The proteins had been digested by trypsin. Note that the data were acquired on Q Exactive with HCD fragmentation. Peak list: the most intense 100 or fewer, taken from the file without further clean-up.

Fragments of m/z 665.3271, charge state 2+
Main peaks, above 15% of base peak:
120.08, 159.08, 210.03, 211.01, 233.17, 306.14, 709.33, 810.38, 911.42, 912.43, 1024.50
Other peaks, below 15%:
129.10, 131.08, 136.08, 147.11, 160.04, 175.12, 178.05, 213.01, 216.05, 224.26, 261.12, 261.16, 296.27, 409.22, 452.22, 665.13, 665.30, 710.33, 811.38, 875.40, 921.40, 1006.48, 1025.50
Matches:
* SAFLTTGNESFR	very strong
Modified residues: none
Formula: C58H88N16O20
Theoretical neutral mass: 1328.6361 Da
Mass error: +2.7 ppm
Matched intensity: 71%
Cleavages seen: 7 of 11
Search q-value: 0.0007
Observed mass: 1328.640 Da
Order not fixed by the main ion series: S1-A2, G7-E9, S10-F11
Fragment assignments:
* 175.12 = y1
* 409.22 = y3
* 709.33 = y6
* 810.38 = y7
* 911.42 = y8
* 1024.50 = y9
* 159.08 = b2
* 306.14 = b3
* 131.08 = a2
* 120.08 = immonium F
* 710.33 = y6 13C
* 811.38 = y7 13C
* 912.43 = y8 13C